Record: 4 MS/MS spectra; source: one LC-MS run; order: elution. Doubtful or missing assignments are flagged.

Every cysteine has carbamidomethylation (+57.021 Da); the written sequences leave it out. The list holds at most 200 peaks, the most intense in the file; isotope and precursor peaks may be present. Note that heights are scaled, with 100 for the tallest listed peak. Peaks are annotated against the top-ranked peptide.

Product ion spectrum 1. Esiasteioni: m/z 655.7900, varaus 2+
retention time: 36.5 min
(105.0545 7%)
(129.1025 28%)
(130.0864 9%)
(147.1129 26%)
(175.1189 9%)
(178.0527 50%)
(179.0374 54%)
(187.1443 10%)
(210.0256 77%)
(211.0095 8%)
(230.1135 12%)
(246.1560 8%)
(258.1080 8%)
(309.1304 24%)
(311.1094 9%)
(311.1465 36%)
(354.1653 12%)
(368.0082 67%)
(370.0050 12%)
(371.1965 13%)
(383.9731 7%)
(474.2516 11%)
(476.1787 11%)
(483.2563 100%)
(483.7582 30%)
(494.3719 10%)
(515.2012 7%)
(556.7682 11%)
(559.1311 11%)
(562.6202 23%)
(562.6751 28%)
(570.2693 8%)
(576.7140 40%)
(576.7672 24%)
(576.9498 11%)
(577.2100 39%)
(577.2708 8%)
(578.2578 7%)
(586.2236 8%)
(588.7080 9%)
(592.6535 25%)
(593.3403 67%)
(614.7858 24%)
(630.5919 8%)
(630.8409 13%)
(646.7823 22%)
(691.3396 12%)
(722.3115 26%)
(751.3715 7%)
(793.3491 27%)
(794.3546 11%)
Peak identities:
175.1189 y1
246.1560 y2
722.3115 y6
793.3491 y7
258.1080 b2
371.1965 b3
354.1653 b3-17
230.1135 a2
646.7823 precursor-18^2
794.3546 y7 13C
Peptide: QELM[+15.9949]ASMEEAR
Reliability: 0.90
Next best: none
PTMs: oxidation on M4; Chemical formula: C51H87N15O21S2; Share of listed intensity explained: 13%; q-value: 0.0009

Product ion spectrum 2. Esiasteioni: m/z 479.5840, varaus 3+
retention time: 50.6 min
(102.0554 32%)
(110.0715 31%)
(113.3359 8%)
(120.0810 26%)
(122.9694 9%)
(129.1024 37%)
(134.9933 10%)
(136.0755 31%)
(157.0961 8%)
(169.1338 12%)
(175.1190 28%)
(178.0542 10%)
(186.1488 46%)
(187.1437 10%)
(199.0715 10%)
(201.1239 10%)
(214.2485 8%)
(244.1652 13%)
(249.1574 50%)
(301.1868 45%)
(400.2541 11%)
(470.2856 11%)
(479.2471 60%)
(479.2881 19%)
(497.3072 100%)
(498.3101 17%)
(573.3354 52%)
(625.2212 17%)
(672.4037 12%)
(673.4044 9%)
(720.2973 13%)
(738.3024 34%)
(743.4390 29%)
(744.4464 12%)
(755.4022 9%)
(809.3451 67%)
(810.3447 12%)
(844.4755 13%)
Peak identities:
244.1652 y2
301.1868 y3
400.2541 y4
497.3072 y5
249.1574 y5^2
129.1024 y1-18
625.2212 b6-18
738.3024 b7-18
809.3451 b8-18
102.0554 a1
157.0961 internal VG
201.1239 internal SL
110.0715 imm(H)
498.3101 y5 13C
810.3447 b8-18 13C
Peptide: EDSSHSLALPVGPK
Reliability: 0.90
Next best: none
PTMs: none; Chemical formula: C62H101N17O22; Share of listed intensity explained: 52%; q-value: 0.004

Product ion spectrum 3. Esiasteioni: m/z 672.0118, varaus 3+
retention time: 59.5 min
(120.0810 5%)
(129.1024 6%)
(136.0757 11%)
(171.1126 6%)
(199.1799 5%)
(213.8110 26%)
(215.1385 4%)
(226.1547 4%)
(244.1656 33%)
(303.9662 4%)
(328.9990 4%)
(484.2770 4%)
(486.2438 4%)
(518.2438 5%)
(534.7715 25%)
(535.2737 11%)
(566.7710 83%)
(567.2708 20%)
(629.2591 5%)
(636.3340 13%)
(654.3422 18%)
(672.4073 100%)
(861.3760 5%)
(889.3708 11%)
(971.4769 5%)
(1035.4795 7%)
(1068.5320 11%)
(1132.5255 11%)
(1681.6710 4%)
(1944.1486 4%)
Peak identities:
244.1656 y2
1035.4795 y9
518.2438 y9^2
1132.5255 y10
566.7710 y10^2
484.2770 b5
129.1024 y1-18
226.1547 y2-18
971.4769 y9-64
486.2438 y9-64^2
1068.5320 y10-64
534.7715 y10-64^2
654.3422 b7-18
171.1126 a2
215.1385 internal TL
629.2591 internal PPM[+15.9949]SEA
136.0757 imm(Y)
535.2737 y10-64^2 13C
567.2708 y10^2 13C
Peptide: TPTLASTPIPPM[+15.9949]SEAPYPK
Reliability: 0.60
Next best: none

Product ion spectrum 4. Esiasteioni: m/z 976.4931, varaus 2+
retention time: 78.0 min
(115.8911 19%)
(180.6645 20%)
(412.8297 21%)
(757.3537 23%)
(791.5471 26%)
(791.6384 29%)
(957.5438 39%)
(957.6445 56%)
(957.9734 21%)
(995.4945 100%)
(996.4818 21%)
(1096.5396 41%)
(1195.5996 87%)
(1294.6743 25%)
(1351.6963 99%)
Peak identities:
995.4945 y8
1096.5396 y9
1195.5996 y10
1294.6743 y11
1351.6963 y12
Peptide: LDDGSIGVVTPYADQVFR
Reliability: 0.90
Next best: none
PTMs: none; Chemical formula: C87H134N22O29; Share of listed intensity explained: 56%; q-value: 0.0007

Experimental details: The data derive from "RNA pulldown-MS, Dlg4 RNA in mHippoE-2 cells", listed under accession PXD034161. In terms of species, the sample is from Mus musculus. The study seeks RNA-binding proteins that prefer m6A-modified RNA, using a biotinylated RNA bait from a known m6A site in the Dlg4 (PSD-95) mRNA 3'-UTR. Lysates of a mouse hippocampal cell line were pulled down with m6A-RNA, unmodified A-RNA or no RNA, and the eluates were compared by proteomics. Sample details: strain: mHippoE-2; material: hippocampal cell line lysate; extract: RNA pulldown, streptavidin-agarose, biotin elution. Cleaved with trypsin. Measurements were performed with Q Exactive HF as the instrument.